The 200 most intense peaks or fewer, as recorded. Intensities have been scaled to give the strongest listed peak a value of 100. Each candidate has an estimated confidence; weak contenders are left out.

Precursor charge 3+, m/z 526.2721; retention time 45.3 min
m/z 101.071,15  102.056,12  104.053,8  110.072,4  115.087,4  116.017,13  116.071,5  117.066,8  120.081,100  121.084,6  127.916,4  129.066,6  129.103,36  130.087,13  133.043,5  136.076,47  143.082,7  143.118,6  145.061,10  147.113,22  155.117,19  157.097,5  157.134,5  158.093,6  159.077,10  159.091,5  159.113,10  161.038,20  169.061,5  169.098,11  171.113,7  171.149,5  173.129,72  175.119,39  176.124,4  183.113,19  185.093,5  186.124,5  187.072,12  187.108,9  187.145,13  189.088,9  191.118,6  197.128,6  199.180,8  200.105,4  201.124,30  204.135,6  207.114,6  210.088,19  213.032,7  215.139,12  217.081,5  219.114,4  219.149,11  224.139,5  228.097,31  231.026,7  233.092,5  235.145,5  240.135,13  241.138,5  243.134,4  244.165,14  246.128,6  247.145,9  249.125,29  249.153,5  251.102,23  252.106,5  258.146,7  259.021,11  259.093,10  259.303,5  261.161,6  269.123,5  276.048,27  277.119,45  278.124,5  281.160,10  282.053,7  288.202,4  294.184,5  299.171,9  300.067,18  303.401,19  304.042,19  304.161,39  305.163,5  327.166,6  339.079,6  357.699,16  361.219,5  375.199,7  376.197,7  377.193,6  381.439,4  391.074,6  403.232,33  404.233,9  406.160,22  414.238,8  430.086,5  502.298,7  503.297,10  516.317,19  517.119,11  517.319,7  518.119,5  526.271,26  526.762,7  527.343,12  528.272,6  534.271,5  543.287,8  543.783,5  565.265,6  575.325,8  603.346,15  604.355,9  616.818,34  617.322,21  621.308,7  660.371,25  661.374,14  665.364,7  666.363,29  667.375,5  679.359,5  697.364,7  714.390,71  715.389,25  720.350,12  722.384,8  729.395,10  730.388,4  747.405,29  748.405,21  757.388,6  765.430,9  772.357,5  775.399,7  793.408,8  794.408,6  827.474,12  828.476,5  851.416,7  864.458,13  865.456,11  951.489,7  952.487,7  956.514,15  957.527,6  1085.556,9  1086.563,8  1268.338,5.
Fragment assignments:
175.119	y1
304.161	y2
375.199	y3
503.297	y4
714.390	y6
357.699	y6^2+
827.474	y7
414.238	y7^2+
956.514	y8
1085.556	y9
543.287	y9^2+
616.818	y10^2+
666.363	y11^2+
145.061	b2
158.093	y1-17
697.364	y6-17
534.271	y9-18^2+
228.097	b3-18
327.166	b4-18
117.066	a2
526.271	p^3+
406.160	FEE internal
102.056	immonium E
120.081	immonium F
121.084	immonium F isotope
176.124	y1 isotope
305.163	y2 isotope
543.783	y9^2+ isotope
617.322	y10^2+ isotope
715.389	y6 isotope
828.476	y7 isotope
1086.563	y9 isotope
Proposed peptides:
#1 GSTVFEELPNKAER: 0.99
Molecular formula: C68H109N19O24
Intensity explained: 31%
Bonds covered: 11 of 13
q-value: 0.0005
Observed mass: 1575.794 Da

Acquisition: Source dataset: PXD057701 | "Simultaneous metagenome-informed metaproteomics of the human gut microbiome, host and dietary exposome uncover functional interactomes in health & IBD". Species in the dataset: Homo sapiens and Mus musculus. Proteins were digested with trypsin. MS/MS fragmentation: HCD.